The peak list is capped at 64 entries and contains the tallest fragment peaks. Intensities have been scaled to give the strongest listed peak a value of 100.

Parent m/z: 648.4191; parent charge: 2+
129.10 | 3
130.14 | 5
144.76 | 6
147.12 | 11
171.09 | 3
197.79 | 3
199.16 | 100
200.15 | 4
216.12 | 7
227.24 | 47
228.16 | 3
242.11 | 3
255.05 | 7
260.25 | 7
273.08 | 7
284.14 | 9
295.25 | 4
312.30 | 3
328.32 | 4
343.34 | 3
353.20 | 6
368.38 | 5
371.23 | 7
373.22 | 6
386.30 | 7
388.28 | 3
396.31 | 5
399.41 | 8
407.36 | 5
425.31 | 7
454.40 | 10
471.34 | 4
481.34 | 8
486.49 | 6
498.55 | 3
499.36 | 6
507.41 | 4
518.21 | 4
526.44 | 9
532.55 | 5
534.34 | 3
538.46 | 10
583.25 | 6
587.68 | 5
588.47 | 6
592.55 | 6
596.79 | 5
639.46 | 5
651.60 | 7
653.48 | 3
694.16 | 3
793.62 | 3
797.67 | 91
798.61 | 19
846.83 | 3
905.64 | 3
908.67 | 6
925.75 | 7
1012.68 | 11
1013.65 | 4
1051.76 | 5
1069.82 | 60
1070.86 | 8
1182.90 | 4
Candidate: LLGSQPLTLLLK
Certainty: secure, 99%
Competing matches: none found
Mods: none
Monoisotopic mass: 1294.8224 Da
Precursor mass error: +0.9 ppm
Share of listed intensity explained: 75%
Cleavages seen: 9 of 11
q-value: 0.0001
Observed mass: 1294.824 Da
Residues the ladder does not order: P6-T8
Annotation: y1 = 147.12; y2 = 260.25; y3 = 373.22; y4 = 486.49; y7 = 797.67; y7(2+) = 399.41; y8 = 925.75; y9 = 1012.68; y10 = 1069.82; y11 = 1182.90; b2 = 227.24; b3 = 284.14; b4 = 371.23; b5 = 499.36; y1-H2O = 129.10; y1-NH3 = 130.14; y8-NH3 = 908.67; y8-H2O(2+) = 454.40; y10-H2O = 1051.76; y10-H2O(2+) = 526.44; b4-H2O = 353.20; b5-H2O = 481.34; b9-H2O = 905.64; a2 = 199.16; a4 = 343.34; a5 = 471.34; parent-H2O(2+) = 639.46; y7 13C = 798.61; y9 13C = 1013.65; y10 13C = 1070.86

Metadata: The material is from Methylorubrum extorquens PA1. Sample details: strain: PA1; material: bacterial cells. Protein cleavage by trypsin. These are HCD spectra acquired on Orbitrap Fusion. Low-resolution MS/MS; allow 0.5 m/z on fragment masses.